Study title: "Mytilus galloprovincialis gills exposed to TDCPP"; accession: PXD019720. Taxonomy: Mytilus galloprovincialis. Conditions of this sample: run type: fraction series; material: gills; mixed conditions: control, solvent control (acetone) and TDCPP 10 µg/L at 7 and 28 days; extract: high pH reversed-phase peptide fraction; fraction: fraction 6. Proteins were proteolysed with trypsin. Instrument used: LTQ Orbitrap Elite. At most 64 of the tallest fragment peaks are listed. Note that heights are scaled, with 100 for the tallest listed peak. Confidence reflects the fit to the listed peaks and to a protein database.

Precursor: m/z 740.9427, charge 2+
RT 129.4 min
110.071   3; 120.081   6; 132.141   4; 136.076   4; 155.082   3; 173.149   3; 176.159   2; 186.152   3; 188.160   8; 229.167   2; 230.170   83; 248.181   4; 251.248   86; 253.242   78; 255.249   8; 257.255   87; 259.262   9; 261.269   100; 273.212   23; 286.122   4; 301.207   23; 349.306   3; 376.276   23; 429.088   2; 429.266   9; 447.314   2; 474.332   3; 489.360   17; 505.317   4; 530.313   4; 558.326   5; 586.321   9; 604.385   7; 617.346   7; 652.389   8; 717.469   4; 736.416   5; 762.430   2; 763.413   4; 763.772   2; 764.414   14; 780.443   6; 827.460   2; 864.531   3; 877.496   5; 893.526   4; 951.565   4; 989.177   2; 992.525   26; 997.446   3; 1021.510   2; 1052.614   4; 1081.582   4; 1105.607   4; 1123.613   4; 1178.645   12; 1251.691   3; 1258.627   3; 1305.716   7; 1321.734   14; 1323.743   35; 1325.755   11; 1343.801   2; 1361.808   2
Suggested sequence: [TMT6plex]-AQTSFIDLK[TMT6plex]
Posterior probability: 99%
Mods: a TMT 6/10/11-plex tag on the N-terminus and a TMT 6/10/11-plex tag on K9
Elemental formula: C62[13C]8H115N13[15N]2O19
Precursor mass error: +0.4 ppm
Intensity explained: 32%
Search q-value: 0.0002
Taxon: Mytilus galloprovincialis
Observed mass: 1479.871 Da
Order taken from the database: none
Matched peaks:
  120.081 immonium F
  230.170 cleaved tag
  273.212 a_1
  301.207 b_1
  376.276 y_1
  429.266 b_2
  489.360 y_2
  530.313 b_3
  604.385 y_3
  617.346 b_4
  717.469 y_4
  736.416 a_5
  764.414 b_5
  864.531 y_5
  877.496 b_6
  951.565 y_6
  992.525 b_7
  1052.614 y_7
  1105.607 b_8